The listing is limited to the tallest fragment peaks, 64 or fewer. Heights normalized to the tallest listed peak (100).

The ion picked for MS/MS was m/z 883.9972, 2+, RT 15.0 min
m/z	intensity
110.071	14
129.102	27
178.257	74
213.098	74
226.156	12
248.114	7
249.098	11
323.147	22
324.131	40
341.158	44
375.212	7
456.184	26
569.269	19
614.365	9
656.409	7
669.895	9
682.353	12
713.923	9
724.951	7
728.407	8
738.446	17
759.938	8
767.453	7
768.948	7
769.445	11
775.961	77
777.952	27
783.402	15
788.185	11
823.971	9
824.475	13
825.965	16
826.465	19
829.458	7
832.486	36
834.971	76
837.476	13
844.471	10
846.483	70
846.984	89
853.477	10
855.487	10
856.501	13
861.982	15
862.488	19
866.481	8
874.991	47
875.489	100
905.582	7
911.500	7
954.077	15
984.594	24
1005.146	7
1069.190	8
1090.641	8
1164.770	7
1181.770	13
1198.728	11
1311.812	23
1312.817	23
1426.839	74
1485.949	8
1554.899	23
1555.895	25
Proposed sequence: TDIKRNKKTLLDQHG, probability 99%
Modifications: none; Theoretical neutral mass: 1765.9799 Da; Share of listed intensity explained: 66%; Backbone bonds with an ion: 11 of 14; From protein: Protein LLP homolog (LLPH, Q9BRT6); Location: 77-91; Precursor neutral mass: 1765.980 Da; Peptide ends: one end was not made by the enzyme
Matched peaks:
110.071,imm. H
213.098,y2
323.147,y3-H2O
324.131,y3-NH3
341.158,y3
456.184,y4
569.269,y5
614.365,b5
656.409,b11++
682.353,y6
713.923,b12++
728.407,b6
767.453,y13-NH3++
768.948,b13-H2O++
769.445,b13-NH3++
775.961,y13++
777.952,b13++
783.402,y7
824.475,y14-H2O++
837.476,b14-H2O++
846.483,b14++
846.984,b14++ isotope
856.501,b7
874.991,p-H2O++
875.489,p-NH3++
911.500,y8
984.594,b8
1198.728,b10
1311.812,b11
1312.817,b11 isotope
1426.839,b12
1554.899,b13
1555.895,b13 isotope

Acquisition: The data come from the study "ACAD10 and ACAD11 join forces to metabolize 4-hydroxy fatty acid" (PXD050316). Sample origin: Homo sapiens. The sample was digested using Glu-C. Instrument: Orbitrap Fusion Lumos, HCD.